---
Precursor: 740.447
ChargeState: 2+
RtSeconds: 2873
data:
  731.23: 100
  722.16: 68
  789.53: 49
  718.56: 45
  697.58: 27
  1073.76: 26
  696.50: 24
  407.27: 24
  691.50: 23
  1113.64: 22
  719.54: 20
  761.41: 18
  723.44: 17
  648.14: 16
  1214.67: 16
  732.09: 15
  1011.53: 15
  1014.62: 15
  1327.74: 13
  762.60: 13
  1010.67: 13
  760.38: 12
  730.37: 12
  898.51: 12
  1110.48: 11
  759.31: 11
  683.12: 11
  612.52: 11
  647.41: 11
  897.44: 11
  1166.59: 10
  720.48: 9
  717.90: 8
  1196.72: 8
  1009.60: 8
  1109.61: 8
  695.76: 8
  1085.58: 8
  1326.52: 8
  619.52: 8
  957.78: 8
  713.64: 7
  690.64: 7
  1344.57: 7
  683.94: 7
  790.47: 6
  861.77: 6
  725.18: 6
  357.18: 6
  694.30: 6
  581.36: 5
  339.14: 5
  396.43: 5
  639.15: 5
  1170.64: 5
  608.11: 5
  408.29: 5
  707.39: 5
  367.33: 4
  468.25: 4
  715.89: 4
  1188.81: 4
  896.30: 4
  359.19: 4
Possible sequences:
* R[Label:13C(6)]EDLVVAPAGVTLK[Label:13C(6)] - high
Theoretical neutral mass: 1478.8859 Da
Matched intensity: 43%
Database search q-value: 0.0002
Protein: Inosine-5'-monophosphate dehydrogenase 2 (Impdh2, P24547)
Protein's organism: Mus musculus
Matched peaks:
  731.23 precursor-18^2
  789.53 b7
  718.56 b6
  1073.76 y11
  407.27 b3
  691.50 y7
  1113.64 b11
  719.54 b6 iso1
  1214.67 b12
  1014.62 b10
  1327.74 b13
  1196.72 b12-18
  619.52 b5
  790.47 b7 iso1
  408.29 b3 iso1
  367.33 y3
  1188.81 y12

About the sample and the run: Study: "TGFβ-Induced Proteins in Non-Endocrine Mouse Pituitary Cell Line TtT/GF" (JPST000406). Derived from Mus musculus. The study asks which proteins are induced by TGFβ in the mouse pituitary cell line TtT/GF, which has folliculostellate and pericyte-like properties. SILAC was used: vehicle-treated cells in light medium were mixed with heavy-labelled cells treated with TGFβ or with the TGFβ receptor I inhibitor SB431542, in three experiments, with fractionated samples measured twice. Experimental condition: strain: TtT/GF; material: cultured cells; silac mix: vehicle (light) and TGFβ (heavy); fraction: fraction 11. Cleaved with trypsin. MS/MS acquired on LTQ Orbitrap. Low-resolution MS/MS; allow 0.5 m/z on fragment masses.